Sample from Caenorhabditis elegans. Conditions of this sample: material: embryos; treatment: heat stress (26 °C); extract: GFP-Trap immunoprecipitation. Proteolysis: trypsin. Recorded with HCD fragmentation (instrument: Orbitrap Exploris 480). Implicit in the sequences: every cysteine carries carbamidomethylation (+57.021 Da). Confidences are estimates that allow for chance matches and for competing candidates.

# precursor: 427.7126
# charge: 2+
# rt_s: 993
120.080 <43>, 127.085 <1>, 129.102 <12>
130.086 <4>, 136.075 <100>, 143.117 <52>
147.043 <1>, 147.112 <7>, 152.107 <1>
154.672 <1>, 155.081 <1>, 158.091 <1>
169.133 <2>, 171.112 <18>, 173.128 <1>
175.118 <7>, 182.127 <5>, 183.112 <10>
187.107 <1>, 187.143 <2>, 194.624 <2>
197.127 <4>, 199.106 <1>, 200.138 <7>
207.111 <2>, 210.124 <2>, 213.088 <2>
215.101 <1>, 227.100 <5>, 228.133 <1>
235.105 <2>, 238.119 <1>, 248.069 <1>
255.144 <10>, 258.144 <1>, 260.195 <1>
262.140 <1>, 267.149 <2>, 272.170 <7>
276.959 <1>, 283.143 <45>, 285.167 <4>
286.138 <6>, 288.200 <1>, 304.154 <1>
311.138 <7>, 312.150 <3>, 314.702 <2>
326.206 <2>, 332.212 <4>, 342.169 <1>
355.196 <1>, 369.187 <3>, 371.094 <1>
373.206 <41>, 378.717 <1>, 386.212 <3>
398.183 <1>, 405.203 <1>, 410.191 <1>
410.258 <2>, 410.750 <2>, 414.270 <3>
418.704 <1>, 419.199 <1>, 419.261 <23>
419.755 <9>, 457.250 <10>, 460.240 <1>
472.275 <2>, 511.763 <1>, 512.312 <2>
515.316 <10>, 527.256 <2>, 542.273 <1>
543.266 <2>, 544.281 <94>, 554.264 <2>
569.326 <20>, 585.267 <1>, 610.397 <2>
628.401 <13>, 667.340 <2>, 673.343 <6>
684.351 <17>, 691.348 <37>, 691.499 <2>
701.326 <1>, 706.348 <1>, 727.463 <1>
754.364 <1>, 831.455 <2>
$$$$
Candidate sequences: {"YFSANPR": 0.99}
Mods: none
Chemical formula: C39H55N11O11
Monoisotopic mass: 853.4083 Da
Cleavages seen: 6 of 6
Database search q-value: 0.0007
Source protein: Translation initiation factor eIF2B subunit epsilon (eif-2bepsilon, Q18994)
Taxon: Caenorhabditis elegans
Stretches of unproven order: none
Identified fragments: 120.080 = imm. F, 136.075 = imm. Y, 158.091 = y1-NH3, 175.118 = y1, 207.111 = internal FS-CO, 235.105 = internal FS, 255.144 = y2-NH3, 272.170 = y2, 283.143 = a2, 311.138 = b2, 369.187 = y3-NH3, 386.212 = y3, 418.704 = prec-H2O++, 419.199 = prec-NH3++, 457.250 = y4, 527.256 = y5-NH3, 544.281 = y5, 673.343 = y6-H2O, 691.348 = y6